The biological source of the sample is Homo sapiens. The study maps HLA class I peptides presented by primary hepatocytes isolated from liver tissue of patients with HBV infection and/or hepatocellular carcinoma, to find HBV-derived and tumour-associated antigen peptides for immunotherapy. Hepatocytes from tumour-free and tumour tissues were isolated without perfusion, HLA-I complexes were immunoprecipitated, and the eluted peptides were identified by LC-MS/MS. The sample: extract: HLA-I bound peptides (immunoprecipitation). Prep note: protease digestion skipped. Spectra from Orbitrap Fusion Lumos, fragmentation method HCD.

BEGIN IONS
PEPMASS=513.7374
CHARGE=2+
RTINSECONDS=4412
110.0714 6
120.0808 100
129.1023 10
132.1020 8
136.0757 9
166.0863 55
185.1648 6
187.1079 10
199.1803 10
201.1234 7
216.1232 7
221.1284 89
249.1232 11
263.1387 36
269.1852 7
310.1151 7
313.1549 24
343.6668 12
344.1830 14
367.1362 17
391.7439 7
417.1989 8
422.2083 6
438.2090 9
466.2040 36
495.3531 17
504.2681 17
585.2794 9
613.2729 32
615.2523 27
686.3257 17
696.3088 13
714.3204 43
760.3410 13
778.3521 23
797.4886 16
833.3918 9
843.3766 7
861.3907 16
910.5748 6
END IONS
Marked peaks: Imm-F = 120.08 | a2 = 221.13 | y1 = 166.09 | b7 = 714.32 | b6 = 615.25 | y2 = 313.15 | y7 = 778.35 | a7 = 686.33 | DGHG internal = 367.14 | b8 = 861.39 | b7-H2O = 696.31 | y7-H2O = 760.34 | b2 = 249.12 | a8 = 833.39 | b8-H2O = 843.38 | DGH internal = 310.12 | Imm-H = 110.07
Hits:
1) TFDGHGVFF - 99%
Elemental formula: C50H63N11O13 | Calculated monoisotopic mass: 1025.4607 Da | Explained intensity: 62% | Source protein: Cytochrome P450 2S1 (CYP2S1, Q96SQ9) | Location: 110-118 | Organism: Homo sapiens | Residues whose order the peaks leave open: T1-F2, D3-G6